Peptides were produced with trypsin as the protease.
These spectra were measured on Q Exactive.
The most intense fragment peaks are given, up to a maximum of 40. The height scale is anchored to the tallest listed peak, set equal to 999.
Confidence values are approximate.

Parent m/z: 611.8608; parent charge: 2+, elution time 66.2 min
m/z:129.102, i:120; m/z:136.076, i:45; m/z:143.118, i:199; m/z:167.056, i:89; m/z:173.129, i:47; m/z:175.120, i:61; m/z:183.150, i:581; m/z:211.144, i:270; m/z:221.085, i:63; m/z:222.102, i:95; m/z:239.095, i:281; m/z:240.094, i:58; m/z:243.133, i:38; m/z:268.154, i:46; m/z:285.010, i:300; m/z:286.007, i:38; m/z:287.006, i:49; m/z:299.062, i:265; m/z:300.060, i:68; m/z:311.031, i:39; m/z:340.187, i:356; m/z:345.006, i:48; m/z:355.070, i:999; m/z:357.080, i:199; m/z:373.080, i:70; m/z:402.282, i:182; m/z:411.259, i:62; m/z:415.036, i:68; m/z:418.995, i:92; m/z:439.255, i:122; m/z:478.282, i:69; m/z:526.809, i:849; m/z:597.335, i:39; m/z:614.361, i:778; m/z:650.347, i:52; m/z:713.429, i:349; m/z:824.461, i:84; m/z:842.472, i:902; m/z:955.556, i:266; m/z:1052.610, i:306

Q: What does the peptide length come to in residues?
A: It has 11 residues.

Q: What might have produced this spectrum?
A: GIPIEVPDKVR, probability 0.99

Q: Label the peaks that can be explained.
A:
175.120 y1
402.282 y3
614.361 y5
713.429 y6
842.472 y7
955.556 y8
478.282 y8++
1052.610 y9
526.809 y9++
597.335 y5-NH3
824.461 y7-H2O
143.118 a2
183.150 IP-CO internal
211.144 IP internal
243.133 IE internal
340.187 PIE internal
439.255 PIEV internal

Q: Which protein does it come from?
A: 40S ribosomal protein S3 (GSPATT00020144001, A0DTU4), residues 201 to 211 (shared; other genes: 1).

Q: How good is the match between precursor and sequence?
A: The m/z calculates to 611.8613, so the error is -0.9 ppm.